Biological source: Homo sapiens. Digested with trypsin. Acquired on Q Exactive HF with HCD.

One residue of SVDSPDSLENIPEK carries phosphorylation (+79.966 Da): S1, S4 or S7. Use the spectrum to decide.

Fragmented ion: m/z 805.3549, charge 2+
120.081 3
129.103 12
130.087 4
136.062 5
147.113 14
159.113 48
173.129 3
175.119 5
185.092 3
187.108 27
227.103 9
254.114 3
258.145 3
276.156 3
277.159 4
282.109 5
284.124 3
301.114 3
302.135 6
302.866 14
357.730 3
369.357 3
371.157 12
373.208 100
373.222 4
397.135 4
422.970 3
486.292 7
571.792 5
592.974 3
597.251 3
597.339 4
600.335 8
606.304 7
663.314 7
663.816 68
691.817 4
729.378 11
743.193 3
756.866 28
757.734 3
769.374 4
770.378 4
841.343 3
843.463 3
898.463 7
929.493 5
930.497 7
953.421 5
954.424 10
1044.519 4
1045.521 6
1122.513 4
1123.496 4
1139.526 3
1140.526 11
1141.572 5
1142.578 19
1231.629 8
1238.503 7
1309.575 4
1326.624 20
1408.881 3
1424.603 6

S4, not S1, is consistent with b2 at 187.108 and b3 at 302.135. S4 fits y8 at 929.493, y9 at 1044.519 and y10 at 1141.572; the alternative, S7, fails to. Modified at S4: SVDS[Phospho]PDSLENIPEK.

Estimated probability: 0.99
Ions assigned:
- y1, 147.113
- y2, 276.156
- y3, 373.208
- y4, 486.292
- y5, 600.335
- y6, 729.378
- y8, 929.493
- y9, 1044.519
- y10, 1141.572
- b2, 187.108
- b3, 302.135
- y1-H2O, 129.103
- y1-NH3, 130.087
- y2-H2O, 258.145
- y12-H3PO4 2+, 663.314
- b3-H2O, 284.124
- b4-H3PO4, 371.157
- b11-H3PO4, 1139.526
- a2, 159.113
- int. PE, 227.103